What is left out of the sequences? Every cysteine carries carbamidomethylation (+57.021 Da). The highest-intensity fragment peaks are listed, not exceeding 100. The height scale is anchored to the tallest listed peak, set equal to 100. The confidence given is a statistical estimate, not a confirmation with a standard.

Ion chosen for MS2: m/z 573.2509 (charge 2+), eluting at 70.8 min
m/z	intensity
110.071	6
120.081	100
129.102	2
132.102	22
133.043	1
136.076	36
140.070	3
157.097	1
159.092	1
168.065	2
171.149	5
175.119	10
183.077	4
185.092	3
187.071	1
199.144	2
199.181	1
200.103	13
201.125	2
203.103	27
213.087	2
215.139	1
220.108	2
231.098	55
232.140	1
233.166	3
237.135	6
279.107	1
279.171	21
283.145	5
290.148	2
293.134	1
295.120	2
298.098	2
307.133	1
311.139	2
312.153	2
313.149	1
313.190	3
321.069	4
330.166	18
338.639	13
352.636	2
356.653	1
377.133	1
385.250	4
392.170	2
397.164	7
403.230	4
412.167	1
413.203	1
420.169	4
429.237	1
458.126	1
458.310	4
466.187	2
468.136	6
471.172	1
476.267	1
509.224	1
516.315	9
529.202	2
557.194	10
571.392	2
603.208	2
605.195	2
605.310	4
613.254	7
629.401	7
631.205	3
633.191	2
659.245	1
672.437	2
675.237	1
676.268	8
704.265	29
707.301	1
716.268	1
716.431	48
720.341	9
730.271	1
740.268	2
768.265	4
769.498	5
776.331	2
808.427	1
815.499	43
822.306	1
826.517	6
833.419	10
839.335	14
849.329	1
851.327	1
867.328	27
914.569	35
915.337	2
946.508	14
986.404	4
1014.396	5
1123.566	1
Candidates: {"VHCCFYFI": "98%"}
Error: +3.3 ppm; Matched intensity: 40%; Bonds covered: 6 of 7; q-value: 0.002; From protein: Septin-2 (Septin2, P42208); Position in protein: 146-153; Protein's organism: Mus musculus; Measured neutral mass: 1144.487 Da; Residues the ladder does not order: V1-H2
Assignments: y1 132.102, y2 279.171, b2 237.135, b3 397.164, b4 557.194, b5 704.265, b5^2 352.636, b6 867.328, b7 1014.396, a4 529.202, a5 676.268, a6 839.335, a7 986.404, int. HCC 458.126, int. CCF 468.136, int. CFY 471.172, int. HCCF 605.195, int. CCFY 631.205, Imm-H 110.071, Imm-F 120.081, Imm-C(cam) 133.043, Imm-Y 136.076

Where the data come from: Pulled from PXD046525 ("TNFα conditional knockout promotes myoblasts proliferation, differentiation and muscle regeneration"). In terms of species, the sample is from Mus musculus. Nuclear/cytoplasmic protein kit extraction, sonication, acetone precipitation, trypsin digestion, DTT/IAA; nanoLC (EASY-nLC 1200, 25 cm C18, 90 min gradient) on Orbitrap Exploris 480 with FAIMS (-45/-65 V), DDA top-25 HCD. Recorded for this sample: material: primary myoblasts; genotype: floxed control (Tnf flox); time: 2 days differentiation; extract: nuclear protein fraction. enzyme=trypsin. MS2 spectra: HCD, acquired on Orbitrap Exploris 480.